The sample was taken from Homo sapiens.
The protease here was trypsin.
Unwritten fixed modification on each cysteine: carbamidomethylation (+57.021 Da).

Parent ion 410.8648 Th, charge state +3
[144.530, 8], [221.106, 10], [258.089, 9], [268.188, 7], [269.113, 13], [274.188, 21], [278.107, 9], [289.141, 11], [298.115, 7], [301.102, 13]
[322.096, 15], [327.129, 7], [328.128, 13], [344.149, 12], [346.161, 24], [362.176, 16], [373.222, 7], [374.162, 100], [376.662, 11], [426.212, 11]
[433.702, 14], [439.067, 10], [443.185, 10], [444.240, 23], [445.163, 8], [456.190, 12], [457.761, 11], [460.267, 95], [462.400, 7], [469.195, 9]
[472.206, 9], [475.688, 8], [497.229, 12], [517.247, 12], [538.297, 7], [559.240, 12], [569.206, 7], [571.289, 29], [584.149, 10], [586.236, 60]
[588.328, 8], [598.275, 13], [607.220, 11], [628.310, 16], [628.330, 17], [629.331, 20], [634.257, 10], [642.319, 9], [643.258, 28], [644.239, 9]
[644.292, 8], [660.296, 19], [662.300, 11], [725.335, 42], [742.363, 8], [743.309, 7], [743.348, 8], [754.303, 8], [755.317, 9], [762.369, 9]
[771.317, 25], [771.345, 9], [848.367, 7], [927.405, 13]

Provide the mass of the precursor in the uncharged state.
The calculation (m/z − 1.00728) × 3 returns 1229.573 Da.

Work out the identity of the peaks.
- 274.188: y2
- 289.141: a2
- 327.129: int. GPDG
- 346.161: a3
- 374.162: b3
- 460.267: y3
- 569.206: b5-NH3
- 571.289: y4-NH3
- 586.236: b5
- 588.328: y4
- 628.330: y5-NH3
- 643.258: b6
- 742.363: y6-H2O
- 743.348: y6-NH3
- 754.303: b7-NH3
- 771.317: b7

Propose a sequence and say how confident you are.
RCGPDGQWVR
Estimated confidence: almost certain, 99%
Runners-up: none